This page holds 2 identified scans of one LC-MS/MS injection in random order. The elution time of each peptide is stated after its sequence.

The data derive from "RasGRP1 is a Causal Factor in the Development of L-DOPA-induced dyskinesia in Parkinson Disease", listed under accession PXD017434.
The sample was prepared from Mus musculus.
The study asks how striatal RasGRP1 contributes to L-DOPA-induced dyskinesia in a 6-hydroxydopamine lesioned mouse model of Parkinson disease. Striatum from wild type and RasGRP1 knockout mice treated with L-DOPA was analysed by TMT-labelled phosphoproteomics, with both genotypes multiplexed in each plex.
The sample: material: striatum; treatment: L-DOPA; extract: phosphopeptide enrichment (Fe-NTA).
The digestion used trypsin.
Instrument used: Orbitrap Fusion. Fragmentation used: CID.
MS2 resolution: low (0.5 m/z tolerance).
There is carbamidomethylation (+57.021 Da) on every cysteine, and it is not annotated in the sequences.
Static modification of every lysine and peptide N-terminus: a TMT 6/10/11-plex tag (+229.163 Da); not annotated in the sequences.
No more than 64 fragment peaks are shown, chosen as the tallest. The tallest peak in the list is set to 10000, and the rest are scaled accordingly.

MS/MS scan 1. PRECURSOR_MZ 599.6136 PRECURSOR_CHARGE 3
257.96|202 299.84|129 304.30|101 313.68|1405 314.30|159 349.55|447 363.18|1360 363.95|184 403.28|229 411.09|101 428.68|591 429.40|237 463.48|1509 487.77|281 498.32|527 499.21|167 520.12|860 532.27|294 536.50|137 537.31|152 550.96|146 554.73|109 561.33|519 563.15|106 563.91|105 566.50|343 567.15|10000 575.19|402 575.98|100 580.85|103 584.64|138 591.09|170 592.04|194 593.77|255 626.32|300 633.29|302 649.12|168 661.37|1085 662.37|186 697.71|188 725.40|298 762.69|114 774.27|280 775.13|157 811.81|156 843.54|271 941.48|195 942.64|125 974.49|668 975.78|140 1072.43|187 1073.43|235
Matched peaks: 313.68 -> b3^2, 363.18 -> b4^2, 403.28 -> y3, 428.68 -> b5^2, 463.48 -> b6-H3PO4^2, 487.77 -> y8-H3PO4^2, 498.32 -> b2, 499.21 -> b2 isotope, 520.12 -> b7-H3PO4^2, 532.27 -> y4, 567.15 -> parent-H3PO4^3, 593.77 -> parent-H2O^3, 626.32 -> b3, 633.29 -> b8^2, 661.37 -> y5, 662.37 -> y5 isotope, 725.40 -> b4, 774.27 -> y6, 775.13 -> y6 isotope, 843.54 -> y7-H3PO4, 974.49 -> y8-H3PO4, 1072.43 -> y8
Proposed sequence: MHQVMS[Phospho]IEEVER
Probability: 99%
Could also be: none close
Retention time: 101.4 min

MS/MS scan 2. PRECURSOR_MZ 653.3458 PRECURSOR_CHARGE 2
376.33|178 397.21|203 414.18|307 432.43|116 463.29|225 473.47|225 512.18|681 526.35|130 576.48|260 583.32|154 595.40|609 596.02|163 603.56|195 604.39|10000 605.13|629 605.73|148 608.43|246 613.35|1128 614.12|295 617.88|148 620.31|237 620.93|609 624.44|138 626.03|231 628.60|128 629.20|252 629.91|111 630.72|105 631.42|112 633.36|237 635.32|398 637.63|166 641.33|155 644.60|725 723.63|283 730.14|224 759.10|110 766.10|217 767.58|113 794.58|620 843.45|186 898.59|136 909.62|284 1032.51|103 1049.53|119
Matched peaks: 397.21 -> b1, 414.18 -> b2-H3PO4, 463.29 -> y2, 512.18 -> b2, 576.48 -> y3, 604.39 -> parent-H3PO4^2, 644.60 -> parent-H2O^2, 723.63 -> y4, 794.58 -> y5, 909.62 -> y6
Proposed sequence: S[Phospho]DAFLSK
Probability: 99%
Could also be: none close
Retention time: 105.5 min